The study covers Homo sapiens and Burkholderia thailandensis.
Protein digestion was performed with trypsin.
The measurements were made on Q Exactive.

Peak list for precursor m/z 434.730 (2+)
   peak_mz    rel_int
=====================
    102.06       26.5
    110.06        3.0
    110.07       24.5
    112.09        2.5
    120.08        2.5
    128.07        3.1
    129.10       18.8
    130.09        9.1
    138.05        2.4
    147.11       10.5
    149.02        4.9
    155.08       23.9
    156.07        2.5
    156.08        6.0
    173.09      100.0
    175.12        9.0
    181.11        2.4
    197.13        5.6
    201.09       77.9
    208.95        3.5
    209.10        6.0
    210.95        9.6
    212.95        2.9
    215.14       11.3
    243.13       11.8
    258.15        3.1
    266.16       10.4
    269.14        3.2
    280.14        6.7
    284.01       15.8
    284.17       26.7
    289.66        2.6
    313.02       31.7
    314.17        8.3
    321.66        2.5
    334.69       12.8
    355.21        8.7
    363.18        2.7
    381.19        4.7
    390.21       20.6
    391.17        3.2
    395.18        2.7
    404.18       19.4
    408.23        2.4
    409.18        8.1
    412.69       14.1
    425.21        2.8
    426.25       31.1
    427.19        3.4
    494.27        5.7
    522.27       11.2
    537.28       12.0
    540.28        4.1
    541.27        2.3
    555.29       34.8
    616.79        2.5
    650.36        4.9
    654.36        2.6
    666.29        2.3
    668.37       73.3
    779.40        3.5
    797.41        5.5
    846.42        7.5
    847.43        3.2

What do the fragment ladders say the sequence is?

The 2+ precursor ion, m/z 434.730, has neutral mass 867.445 Da.

The y series goes from the C-terminus, and its starting value is water plus a proton (19.018):
y1 147.11: +128.09 = K
y2 284.17: +137.06 = H
y3 355.21: +71.04 = A
y4 426.25: +71.04 = A
y5 555.29: +129.04 = E
y6 668.37: +113.08 = L/I
y7 797.41: +129.04 = E
Subtracting the last y ion from MH+: 71.04 = A

Reading from the N-terminal end, the b series starts at a proton (1.007):
b2 201.09: +200.08 = tentatively A + E, order unknown
b3 314.17: +113.08 = L/I

Match: AELEAAHK, calculated mass 867.445 Da. The masses do not tell L from I, so that choice is not read from the ladders.

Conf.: secure, 99%
Labelled peaks:
102.06	Imm-E
110.07	Imm-H
129.10	y1-H2O+
130.09	y1-NH3+
147.11	y1+
173.09	a2+
181.11	int AH-CO
201.09	b2+
209.10	int AH
215.14	int EL-CO
243.13	int EL
266.16	y2-H2O+
269.14	y5-H2O++
280.14	int AAH
284.17	y2+
314.17	b3+
334.69	y6++
355.21	y3+
390.21	y7-H2O++
409.18	int EAAH
426.25	y4+
537.28	y5-H2O+
555.29	y5+
650.36	y6-H2O+
668.37	y6+
779.40	y7-H2O+
797.41	y7+